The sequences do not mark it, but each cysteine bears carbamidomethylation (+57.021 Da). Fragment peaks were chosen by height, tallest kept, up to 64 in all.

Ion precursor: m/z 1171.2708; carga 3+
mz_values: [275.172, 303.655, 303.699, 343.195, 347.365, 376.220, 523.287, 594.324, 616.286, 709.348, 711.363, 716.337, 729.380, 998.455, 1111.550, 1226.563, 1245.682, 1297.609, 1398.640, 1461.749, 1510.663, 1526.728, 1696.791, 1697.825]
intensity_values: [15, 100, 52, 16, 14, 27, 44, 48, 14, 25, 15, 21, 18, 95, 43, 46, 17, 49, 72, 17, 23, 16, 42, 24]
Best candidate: LTNDTALKQFLSEQLLGLQTADIGTMDAFTQK, almost certain
Elemental formula: C154H251N39O52S | Calculated mass: 3510.7916 Da | Cleavages seen: 16 of 31 | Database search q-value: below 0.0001 | Protein: ATP-dependent helicase/nuclease subunit A (addA, Q8DT76) | Taxon: Streptococcus mutans | Precursor neutral mass: 3510.791 Da
Peak annotations:
* 275.172 = y2
* 343.195 = int. LQT
* 376.220 = y3
* 523.287 = y4
* 594.324 = y5
* 616.286 = b6
* 709.348 = y6
* 711.363 = b7-H2O
* 729.380 = b7
* 998.455 = y9
* 1111.550 = y10
* 1226.563 = y11
* 1245.682 = b11
* 1297.609 = y12
* 1398.640 = y13
* 1461.749 = b13
* 1526.728 = y14
* 1696.791 = y16

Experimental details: Biological source: Streptococcus mutans serotype C. The sample: material: cytoplasmic membrane; medium: Terleckyj defined medium; genotype: wild type. Peptides were generated by digestion with trypsin. Acquisition was done on Q Exactive HF.